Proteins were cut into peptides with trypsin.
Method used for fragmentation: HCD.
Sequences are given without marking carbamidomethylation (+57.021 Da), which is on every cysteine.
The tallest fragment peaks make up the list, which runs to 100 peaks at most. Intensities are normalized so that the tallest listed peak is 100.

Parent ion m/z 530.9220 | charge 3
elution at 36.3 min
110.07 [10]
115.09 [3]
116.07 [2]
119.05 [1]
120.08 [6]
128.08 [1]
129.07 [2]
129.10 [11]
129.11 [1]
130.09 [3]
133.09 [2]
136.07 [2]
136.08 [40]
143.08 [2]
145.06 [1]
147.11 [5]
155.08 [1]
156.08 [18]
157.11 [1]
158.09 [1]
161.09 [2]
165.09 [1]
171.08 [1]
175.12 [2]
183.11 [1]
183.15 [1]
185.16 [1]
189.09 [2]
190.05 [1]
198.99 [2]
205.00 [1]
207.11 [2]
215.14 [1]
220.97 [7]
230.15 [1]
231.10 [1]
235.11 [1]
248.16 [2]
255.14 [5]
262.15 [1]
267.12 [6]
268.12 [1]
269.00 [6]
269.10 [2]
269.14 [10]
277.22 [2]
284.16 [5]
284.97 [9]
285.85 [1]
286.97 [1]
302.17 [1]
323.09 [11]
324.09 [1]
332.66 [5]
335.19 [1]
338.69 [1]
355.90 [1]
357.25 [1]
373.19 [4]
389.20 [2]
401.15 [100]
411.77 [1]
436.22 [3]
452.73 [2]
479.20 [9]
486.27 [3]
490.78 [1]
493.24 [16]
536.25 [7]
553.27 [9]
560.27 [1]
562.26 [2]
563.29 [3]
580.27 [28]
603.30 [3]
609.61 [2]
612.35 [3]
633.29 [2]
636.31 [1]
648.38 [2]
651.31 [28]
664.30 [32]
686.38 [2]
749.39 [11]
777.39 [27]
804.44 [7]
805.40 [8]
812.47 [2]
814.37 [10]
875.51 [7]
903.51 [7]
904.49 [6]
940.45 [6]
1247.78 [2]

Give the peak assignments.
- 175.12: y1 +R
- 262.15: y2 +S
- 436.22: y4 +SS
- 493.24: y5 +G
- 580.27: y6 +S
- 651.31: y7 +A
- 814.37: y8 +Y
- 373.19: b3 +RTD
- 536.25: b4 +Y
- 664.30: b5 +Q
- 332.66: b5++
- 777.39: b6 +L
- 389.20: b6++
- 940.45: b7 +Y
- 157.11: y1-H2O
- 158.09: y1-NH3
- 562.26: y6-H2O
- 633.29: y7-H2O
- 636.31: a5
- 749.39: a6
- 136.08: Imm-Y

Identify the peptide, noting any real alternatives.
RTDYQLYASGSSSR
Confidence in the match: 0.99